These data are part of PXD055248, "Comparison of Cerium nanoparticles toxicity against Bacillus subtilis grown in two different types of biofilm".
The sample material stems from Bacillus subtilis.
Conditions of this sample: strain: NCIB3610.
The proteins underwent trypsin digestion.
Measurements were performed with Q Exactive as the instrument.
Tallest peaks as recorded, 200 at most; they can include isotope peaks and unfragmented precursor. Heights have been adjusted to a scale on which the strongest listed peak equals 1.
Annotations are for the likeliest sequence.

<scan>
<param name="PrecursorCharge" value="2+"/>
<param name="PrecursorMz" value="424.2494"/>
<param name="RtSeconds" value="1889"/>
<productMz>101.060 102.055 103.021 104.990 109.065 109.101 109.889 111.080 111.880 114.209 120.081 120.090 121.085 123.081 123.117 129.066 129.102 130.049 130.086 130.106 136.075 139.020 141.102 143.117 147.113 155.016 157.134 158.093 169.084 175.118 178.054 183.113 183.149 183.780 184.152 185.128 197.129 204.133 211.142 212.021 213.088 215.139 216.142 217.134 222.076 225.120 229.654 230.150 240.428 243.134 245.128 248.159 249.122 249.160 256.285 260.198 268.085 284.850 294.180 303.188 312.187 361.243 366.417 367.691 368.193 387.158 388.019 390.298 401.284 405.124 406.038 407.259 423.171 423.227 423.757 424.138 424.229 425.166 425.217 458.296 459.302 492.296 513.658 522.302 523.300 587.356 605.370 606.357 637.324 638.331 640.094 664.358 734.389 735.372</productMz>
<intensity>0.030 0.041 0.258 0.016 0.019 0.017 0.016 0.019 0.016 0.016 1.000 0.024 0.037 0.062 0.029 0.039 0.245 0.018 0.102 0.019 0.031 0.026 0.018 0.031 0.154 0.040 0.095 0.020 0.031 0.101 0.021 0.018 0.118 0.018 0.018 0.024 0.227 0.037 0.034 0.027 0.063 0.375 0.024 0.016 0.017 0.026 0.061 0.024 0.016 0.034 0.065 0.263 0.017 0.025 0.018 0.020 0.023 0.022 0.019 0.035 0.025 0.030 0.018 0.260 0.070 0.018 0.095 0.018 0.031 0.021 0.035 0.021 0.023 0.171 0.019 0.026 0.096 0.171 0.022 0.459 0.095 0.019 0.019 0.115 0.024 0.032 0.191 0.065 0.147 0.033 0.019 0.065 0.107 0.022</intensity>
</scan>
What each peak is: 147.113 y1 +K | 248.159 y2 +T | 361.243 y3 +I | 458.296 y4 +P | 229.654 y4^2+ | 605.370 y5 +F | 303.188 y5^2+ | 243.134 b2 +EI | 129.102 y1-H2O | 130.086 y1-NH3 | 230.150 y2-H2O | 587.356 y5-H2O | 294.180 y5-H2O^2+ | 225.120 b2-H2O | 102.055 a1 | 215.139 a2 | 183.149 int PI-CO | 211.142 int PI | 217.134 int FP-CO | 245.128 int FP | 120.081 Imm-F | 121.085 Imm-F iso1 | 130.106 y1-H2O iso1 | 184.152 int PI-CO iso1 | 216.142 a2 iso1 | 249.160 y2 iso1 | 459.302 y4 iso1
ID: EIFPITK (confidence 0.98)
Modifications: none
Chemical formula: C41H66N8O11
Calculated mass: 846.4851 Da
Error: -1.0 ppm
Bond coverage: 5 of 6
Observed mass: 846.484 Da